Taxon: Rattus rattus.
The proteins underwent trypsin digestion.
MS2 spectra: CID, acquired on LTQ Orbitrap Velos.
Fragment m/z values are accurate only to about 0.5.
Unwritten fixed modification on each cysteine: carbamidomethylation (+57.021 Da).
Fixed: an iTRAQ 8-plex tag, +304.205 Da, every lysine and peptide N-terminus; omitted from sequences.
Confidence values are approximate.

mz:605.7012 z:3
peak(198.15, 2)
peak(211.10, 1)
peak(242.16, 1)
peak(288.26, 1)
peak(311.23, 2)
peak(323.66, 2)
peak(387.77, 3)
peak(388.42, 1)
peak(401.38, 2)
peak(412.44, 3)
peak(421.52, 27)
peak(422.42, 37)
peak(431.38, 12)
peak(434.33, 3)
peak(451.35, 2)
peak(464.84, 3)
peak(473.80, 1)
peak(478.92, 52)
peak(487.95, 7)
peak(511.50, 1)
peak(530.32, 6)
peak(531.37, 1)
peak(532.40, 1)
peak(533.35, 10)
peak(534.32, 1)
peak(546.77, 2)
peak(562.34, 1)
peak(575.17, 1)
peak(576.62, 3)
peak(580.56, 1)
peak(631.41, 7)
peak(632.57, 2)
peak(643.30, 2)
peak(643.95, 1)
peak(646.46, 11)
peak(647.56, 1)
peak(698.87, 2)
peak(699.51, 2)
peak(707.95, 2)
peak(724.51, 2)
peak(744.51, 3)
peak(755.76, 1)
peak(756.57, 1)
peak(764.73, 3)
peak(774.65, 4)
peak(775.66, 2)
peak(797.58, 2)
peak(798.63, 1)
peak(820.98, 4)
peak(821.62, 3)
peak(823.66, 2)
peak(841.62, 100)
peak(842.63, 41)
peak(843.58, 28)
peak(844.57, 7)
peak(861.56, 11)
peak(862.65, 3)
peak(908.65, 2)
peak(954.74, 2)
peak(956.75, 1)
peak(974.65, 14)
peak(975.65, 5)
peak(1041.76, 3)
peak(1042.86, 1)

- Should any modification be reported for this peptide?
  Modifications to report: none.

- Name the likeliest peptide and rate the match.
  EVLQSLPLTEIIR
Conf.: 99%

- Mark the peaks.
  401.38 [y3]; 412.44 [y7-H2O++]; 421.52 [y7++]; 431.38 [b5++]; 434.33 [b1]; 478.92 [b6-H2O++]; 487.95 [b6++]; 530.32 [y4]; 531.37 [y4 isotope]; 533.35 [b2]; 534.32 [b2 isotope]; 631.41 [y5]; 632.57 [y5 isotope]; 646.46 [b3]; 647.56 [b3 isotope]; 744.51 [y6]; 764.73 [b11++]; 774.65 [b4]; 775.66 [b4 isotope]; 820.98 [b12++]; 841.62 [y7]; 842.63 [y7 isotope]; 861.56 [b5]; 862.65 [b5 isotope]; 974.65 [b6]; 975.65 [b6 isotope]; 1041.76 [y9]; 1042.86 [y9 isotope]

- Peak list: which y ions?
  y3, y4, y5, y6, y7 and y9.

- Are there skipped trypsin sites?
  None.

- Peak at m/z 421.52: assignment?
  The signal at m/z 421.52 is annotated y7++: the last 7 residues (PLTEIIR), charge 2+.